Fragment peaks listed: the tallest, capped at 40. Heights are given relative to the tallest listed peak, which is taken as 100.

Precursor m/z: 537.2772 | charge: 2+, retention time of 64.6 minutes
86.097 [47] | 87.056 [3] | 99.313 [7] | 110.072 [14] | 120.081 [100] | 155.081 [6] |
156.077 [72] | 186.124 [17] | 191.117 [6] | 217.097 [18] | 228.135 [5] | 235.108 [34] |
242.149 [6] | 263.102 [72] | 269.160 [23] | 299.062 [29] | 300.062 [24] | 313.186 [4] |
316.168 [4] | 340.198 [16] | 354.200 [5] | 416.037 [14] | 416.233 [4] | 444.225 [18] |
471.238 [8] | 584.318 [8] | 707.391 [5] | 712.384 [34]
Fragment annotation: 156.077 y1 +H; 269.160 y2 +L; 340.198 y3 +A; 471.238 y4 +M; 584.318 y5 +L; 712.384 y7 +GA; 263.102 b2 +FD; 235.108 a2; 228.135 int. VGA; 242.149 int. GAL; 316.168 int. ALM; 86.097 imm L/I; 110.072 imm H; 120.081 imm F
First choice: FDVGALMALH
Conf.: 0.99
Mods: none | Calculated mass: 1072.5376 Da | Mass error: +2.1 ppm | Intensity explained: 73% | Backbone bonds with an ion: 7 of 9 | Observed mass: 1072.540 Da

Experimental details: The material is from Saccharomyces cerevisiae. Experimental condition: strain: BY4741; material: cells; genotype: ARD1-protein A tagged; treatment: bait Ard1p (NatA); extract: IgG affinity purification of translating ribosomes (sel-TRAP). Proteins were proteolysed with trypsin. Mass spectrometer Q Exactive, fragmentation HCD.